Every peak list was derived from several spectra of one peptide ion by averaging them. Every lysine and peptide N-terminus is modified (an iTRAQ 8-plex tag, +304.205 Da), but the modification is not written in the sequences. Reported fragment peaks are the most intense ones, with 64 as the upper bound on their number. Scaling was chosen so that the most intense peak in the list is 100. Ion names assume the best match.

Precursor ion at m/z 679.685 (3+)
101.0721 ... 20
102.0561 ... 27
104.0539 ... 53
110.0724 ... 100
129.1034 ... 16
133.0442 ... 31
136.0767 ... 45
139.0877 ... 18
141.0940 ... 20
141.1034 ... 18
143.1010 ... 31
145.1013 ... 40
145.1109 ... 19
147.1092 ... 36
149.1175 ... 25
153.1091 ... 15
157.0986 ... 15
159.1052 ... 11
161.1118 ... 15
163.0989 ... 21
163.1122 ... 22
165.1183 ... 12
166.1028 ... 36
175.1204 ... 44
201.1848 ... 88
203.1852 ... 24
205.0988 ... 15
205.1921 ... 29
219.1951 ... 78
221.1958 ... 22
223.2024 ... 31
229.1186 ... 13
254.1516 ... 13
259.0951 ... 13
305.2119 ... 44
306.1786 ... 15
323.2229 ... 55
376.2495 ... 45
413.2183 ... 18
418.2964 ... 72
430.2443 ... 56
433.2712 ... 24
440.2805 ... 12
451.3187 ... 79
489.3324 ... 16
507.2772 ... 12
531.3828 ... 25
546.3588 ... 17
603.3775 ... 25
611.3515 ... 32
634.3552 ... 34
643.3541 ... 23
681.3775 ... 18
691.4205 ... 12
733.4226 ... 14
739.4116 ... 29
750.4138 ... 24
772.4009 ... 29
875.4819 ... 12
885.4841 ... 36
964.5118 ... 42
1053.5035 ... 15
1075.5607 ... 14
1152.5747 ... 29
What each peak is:
175.1204 → y1+ +R
430.2443 → y4+ +PSA
643.3541 → y6+ +NV
772.4009 → y7+ +E
885.4841 → y8+ +L
376.2495 → b1+ +A
433.2712 → b2+ +G
546.3588 → b3+ +L
603.3775 → b4+ +G
750.4138 → b5+ +M(ox)
1053.5035 → b8+ +MDG
1152.5747 → b9+ +V
413.2183 → y4-NH3+
102.0561 → imm(E)
104.0539 → imm(M)
305.2119 → cleaved tag
Peptide matches:
* AGLGM(ox)MDGVLENVPSAR | 95%
* AGLGMM(ox)DGVLENVPSAR | 5%
The doubt is over which residue is modified.
Molecular formula: C78[13C]7H145N24[15N]O28S2
Theoretical neutral mass: 2036.0338 Da
Bond coverage: 11 of 16
Protein match: Uracil phosphoribosyltransferase (upp, P0A8F0)
Location: 79-95
Species: Escherichia coli
Stretches of unproven order: M6-G8, N12-V13, P14-A16

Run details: The sample was obtained from Escherichia coli. Precursors were fragmented using HCD.